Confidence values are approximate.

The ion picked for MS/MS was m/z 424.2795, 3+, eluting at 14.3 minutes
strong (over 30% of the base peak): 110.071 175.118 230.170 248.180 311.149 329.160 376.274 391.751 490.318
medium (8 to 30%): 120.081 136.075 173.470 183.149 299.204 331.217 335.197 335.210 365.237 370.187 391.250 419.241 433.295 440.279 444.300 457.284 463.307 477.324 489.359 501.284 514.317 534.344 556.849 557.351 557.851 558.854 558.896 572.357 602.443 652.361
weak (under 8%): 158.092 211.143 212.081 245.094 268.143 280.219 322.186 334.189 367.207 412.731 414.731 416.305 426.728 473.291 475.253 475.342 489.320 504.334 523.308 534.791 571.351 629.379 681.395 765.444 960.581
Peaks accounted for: y1 +K(tmt) 376.274; y2 +I 489.359; y3 +L 602.443; b4++ 335.197; b2-NH3 440.279; b4-NH3 652.361; b5-NH3 765.444; cleaved tag 230.170
Proposed peptide: (tmt)-ARPDLIK(tmt) (confidence 90%)
Theoretical neutral mass: 1269.8175 Da
Intensity explained: 26%
Protein match: fumarate reductase (NADH) (CTHT_0054940, G0SBV6)
Location: 81-87
Taxon: Chaetomium thermophilum
Measured neutral mass: 1269.817 Da
Residues whose order the peaks leave open: A1-D4

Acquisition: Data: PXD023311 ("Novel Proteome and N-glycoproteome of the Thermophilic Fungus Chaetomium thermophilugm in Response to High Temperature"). Species of origin: Thermochaetoides thermophila. Digested with trypsin. The measurements used Q Exactive Plus as the mass spectrometer and HCD for fragmentation.